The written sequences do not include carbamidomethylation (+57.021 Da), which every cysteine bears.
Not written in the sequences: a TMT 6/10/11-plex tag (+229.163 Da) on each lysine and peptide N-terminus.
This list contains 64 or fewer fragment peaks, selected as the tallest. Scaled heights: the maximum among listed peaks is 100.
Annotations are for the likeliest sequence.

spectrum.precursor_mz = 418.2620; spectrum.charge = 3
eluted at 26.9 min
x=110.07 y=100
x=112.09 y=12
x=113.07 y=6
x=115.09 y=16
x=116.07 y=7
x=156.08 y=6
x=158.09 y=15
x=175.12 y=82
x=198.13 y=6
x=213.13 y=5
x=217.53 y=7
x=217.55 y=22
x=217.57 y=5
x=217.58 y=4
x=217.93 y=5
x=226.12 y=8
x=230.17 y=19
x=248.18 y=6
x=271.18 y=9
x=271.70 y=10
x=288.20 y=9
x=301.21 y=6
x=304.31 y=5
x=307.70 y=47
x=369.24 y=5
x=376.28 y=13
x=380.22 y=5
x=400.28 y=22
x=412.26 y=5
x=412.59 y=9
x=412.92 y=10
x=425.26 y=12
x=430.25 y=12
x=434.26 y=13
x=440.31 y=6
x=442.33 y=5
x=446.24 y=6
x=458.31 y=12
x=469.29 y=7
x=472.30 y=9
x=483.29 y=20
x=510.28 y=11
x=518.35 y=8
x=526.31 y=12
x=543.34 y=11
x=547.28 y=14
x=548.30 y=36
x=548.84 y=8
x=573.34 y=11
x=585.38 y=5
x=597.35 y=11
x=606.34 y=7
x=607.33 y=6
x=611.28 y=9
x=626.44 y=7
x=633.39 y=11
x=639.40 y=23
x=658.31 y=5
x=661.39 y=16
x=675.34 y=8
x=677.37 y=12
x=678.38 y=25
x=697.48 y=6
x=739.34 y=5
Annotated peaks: y1 at 175.12; y2 at 288.20; y3 at 425.26; y3++ at 213.13; y4 at 526.31; y5 at 639.40; b3++ at 307.70; b6++ at 483.29; y1-NH3 at 158.09; y2-NH3 at 271.18; b3-NH3 at 597.35; parent-H2O+++ at 412.26; parent-NH3+++ at 412.59; Imm-H at 110.07; Imm-R-NH3 at 112.09; cleaved tag at 230.17; parent-NH3+++ 13C at 412.92
Sequence: RLDLTHLR 0.99
Modifications: only the fixed ones | Chemical formula: C52[13C]4H98N17[15N]O14 | Monoisotopic mass: 1251.7614 Da | Explained intensity: 47% | Source protein: Rho guanine nucleotide exchange factor 1 (Arhgef1, Q9Z1I6) | Residues: 619-626 | Species: Rattus norvegicus | Precursor neutral mass: 1251.764 Da | Order not shown by the fragments: R1-D3

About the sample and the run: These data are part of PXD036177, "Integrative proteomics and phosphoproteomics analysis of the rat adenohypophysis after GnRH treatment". The sample under study is from Rattus norvegicus. Sample details: material: adenohypophysis; multiplexed conditions: negative control and GnRH (gonadorelin) treated. Peptides were generated by digestion with trypsin. Acquisition: HCD on Q Exactive HF.